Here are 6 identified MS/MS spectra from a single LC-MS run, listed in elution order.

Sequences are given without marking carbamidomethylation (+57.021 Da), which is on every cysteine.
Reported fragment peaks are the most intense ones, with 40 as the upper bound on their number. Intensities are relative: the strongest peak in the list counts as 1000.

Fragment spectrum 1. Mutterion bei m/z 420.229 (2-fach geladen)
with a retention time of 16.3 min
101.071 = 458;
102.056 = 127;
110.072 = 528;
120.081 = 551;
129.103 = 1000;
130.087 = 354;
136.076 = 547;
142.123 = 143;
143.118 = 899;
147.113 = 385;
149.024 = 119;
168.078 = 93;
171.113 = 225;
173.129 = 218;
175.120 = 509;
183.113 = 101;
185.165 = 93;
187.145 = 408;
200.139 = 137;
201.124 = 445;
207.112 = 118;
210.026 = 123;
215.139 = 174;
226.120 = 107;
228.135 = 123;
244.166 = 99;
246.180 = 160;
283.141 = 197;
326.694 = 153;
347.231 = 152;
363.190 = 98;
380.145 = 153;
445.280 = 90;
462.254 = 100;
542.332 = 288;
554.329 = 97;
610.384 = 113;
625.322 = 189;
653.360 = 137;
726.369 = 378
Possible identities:
  ITYDTVK, fairly confident
Peak labels: 129.103 = y1-H2O; 136.076 = imm. Y; 187.145 = a2; 147.113 = y1; 726.369 = y6; 130.087 = y1-NH3; 625.322 = y5; 215.139 = b2; 246.180 = y2; 380.145 = internal-TYD; 347.231 = y3; 462.254 = y4

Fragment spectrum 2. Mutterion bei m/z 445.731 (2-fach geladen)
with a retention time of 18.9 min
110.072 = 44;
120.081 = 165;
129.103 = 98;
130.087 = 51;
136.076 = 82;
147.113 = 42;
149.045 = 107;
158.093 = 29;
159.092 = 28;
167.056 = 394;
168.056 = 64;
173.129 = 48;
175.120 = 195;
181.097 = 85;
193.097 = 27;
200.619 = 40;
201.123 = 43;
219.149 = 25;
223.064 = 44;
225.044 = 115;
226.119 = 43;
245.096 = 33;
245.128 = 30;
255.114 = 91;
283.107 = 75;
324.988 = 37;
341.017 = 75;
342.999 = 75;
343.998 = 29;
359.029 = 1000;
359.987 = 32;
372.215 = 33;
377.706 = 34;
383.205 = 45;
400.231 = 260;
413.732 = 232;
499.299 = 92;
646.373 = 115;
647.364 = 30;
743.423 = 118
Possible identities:
  M[Oxidation]PFVPQR, confident
Peak labels: 400.231 = y3; 413.732 = precursor-CH4SO(2+); 175.120 = y1; 120.081 = imm. F; 743.423 = y6; 646.373 = y5; 499.299 = y4; 181.097 = b2-CH4SO; 383.205 = y3-NH3; 245.096 = b2; 372.215 = y6(2+); 158.093 = y1-NH3

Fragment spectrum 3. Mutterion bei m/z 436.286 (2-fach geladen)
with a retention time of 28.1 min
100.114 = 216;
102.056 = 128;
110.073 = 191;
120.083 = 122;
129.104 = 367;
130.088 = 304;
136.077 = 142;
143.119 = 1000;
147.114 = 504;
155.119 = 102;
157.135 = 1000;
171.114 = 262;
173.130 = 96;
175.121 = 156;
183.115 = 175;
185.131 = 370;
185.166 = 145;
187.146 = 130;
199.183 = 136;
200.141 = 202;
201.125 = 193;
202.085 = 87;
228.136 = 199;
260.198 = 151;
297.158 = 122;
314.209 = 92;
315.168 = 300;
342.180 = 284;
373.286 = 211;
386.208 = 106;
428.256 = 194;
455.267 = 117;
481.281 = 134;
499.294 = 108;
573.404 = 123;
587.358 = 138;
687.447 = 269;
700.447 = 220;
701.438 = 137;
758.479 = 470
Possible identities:
  IANSILIK, confident
Peak labels: 157.135 = a2; 147.114 = y1; 758.479 = y7; 185.131 = b2; 129.104 = y1-H2O; 130.088 = y1-NH3; 315.168 = internal-NSI; 687.447 = y6; 373.286 = y3; 428.256 = internal-NSIL; 260.198 = y2; 481.281 = b5-H2O; 573.404 = y5; 297.158 = internal-NSI-H2O; 499.294 = b5; 386.208 = b4; 314.209 = internal-SIL

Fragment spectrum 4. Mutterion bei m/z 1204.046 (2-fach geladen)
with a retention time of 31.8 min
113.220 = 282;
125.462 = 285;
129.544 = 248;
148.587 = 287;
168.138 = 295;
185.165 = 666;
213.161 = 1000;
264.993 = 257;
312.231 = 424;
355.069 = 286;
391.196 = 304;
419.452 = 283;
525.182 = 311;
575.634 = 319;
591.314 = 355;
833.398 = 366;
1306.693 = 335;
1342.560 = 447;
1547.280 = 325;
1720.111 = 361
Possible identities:
  VIVEGYTDSTGSDSYNQSLSER, fairly confident
Peak labels: 213.161 = b2; 185.165 = a2; 312.231 = b3; 591.314 = y5; 391.196 = y3

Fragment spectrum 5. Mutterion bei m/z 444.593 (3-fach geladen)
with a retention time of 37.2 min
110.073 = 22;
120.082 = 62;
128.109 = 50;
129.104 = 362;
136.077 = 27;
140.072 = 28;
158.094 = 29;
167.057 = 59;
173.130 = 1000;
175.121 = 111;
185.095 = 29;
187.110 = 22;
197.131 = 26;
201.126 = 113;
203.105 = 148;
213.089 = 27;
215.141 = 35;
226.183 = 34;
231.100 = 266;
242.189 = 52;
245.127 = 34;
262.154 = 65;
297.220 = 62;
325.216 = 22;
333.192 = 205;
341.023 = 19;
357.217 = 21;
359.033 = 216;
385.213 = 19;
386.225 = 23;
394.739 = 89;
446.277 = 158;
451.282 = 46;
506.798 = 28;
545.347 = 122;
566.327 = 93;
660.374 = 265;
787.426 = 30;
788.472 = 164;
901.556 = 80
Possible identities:
  SLTEIKDVLASR, fairly confident
Peak labels: 173.130 = a2; 231.100 = internal-TE; 660.374 = y6; 333.192 = y3; 788.472 = y7; 446.277 = y4; 203.105 = internal-TE-CO; 545.347 = y5; 201.126 = b2; 175.121 = y1; 566.327 = y10(2+); 394.739 = y7(2+); 901.556 = y8; 262.154 = y2; 242.189 = internal-IK; 451.282 = y8(2+); 215.141 = internal-LT; 245.127 = y2-NH3; 787.426 = b7; 158.094 = y1-NH3; 506.798 = y9-H2O(2+); 213.089 = internal-TE-H2O; 197.131 = internal-LT-H2O; 386.225 = y7-NH3(2+); 357.217 = internal-IKD; 385.213 = b7-H2O(2+)

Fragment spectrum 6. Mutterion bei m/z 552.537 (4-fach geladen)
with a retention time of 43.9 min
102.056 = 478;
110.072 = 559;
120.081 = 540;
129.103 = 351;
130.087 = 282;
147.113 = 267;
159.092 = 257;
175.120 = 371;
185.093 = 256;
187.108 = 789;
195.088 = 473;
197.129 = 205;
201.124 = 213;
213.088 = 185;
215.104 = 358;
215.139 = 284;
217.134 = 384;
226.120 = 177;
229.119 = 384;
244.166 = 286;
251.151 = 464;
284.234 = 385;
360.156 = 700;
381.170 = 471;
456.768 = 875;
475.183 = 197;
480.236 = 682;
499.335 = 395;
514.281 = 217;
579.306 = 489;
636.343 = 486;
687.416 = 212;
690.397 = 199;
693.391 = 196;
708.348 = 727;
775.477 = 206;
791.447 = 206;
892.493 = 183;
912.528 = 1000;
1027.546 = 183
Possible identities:
  HGWVVEIDPFDPQSTPVKR, confident
Peak labels: 912.528 = y8; 456.768 = y8(2+); 708.348 = b6; 360.156 = internal-DPF; 480.236 = b4; 110.072 = imm. H; 120.081 = imm. F; 579.306 = b5; 636.343 = y11(2+); 102.056 = imm. E; 195.088 = b2; 381.170 = b3; 499.335 = y4; 229.119 = internal-VE; 175.120 = y1; 159.092 = imm. W; 185.093 = internal-DP-CO; 514.281 = y9(2+); 201.124 = internal-VE-CO; 687.416 = y6; 197.129 = internal-PV; 475.183 = internal-DPFD; 213.088 = internal-DP; 1027.546 = y9; 226.120 = internal-PQ

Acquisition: The proteins were cleaved with trypsin. Acquisition details: instrument Q Exactive HF, fragmentation HCD.